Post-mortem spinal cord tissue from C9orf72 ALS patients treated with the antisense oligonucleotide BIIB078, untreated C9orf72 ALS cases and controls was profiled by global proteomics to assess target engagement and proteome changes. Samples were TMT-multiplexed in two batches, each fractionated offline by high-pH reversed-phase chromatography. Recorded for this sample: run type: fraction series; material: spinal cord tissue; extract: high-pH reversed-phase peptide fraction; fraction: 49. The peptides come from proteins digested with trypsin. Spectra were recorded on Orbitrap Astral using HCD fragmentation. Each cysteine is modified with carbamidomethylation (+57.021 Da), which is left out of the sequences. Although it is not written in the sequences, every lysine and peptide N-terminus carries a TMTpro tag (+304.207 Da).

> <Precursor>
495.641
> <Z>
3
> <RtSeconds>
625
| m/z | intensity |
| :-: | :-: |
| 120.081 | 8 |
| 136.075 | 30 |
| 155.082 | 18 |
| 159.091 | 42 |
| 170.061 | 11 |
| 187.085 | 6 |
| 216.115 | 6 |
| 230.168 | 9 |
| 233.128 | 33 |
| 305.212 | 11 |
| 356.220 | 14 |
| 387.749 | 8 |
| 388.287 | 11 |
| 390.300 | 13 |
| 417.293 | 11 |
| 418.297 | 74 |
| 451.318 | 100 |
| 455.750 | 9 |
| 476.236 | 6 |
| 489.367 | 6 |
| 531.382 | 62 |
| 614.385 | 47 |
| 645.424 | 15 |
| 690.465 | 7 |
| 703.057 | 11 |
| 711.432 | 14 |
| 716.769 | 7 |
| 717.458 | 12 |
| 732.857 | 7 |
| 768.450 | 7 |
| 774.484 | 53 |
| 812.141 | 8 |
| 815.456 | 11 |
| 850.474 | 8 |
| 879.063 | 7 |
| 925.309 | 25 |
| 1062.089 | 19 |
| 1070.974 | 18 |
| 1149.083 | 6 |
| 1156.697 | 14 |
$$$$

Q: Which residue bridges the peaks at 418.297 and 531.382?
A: The two peaks differ by 113.085; this matches leucine or isoleucine (L/I), residue mass 113.084.

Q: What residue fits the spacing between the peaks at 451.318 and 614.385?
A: They sit 163.067 apart, and that matches tyrosine (Y) (residue mass 163.063).

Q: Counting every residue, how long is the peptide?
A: Peptide length = 7 residues.

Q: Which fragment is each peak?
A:
ion	m/z
y1	451.318
y2	614.385
y3	711.432
y3++	356.220
y4	768.450
b1	418.297
b2	531.382
b3	717.458
b4	774.484
a1	390.300
int(GP)	155.082
immonium Y	136.075
immonium W	159.091
cleaved tag	305.212

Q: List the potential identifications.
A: LIWGPYK
Assignment confidence: confident

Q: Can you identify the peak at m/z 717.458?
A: The peak at m/z 717.458 is b3: the first 3 residues (LIW), charge 1+.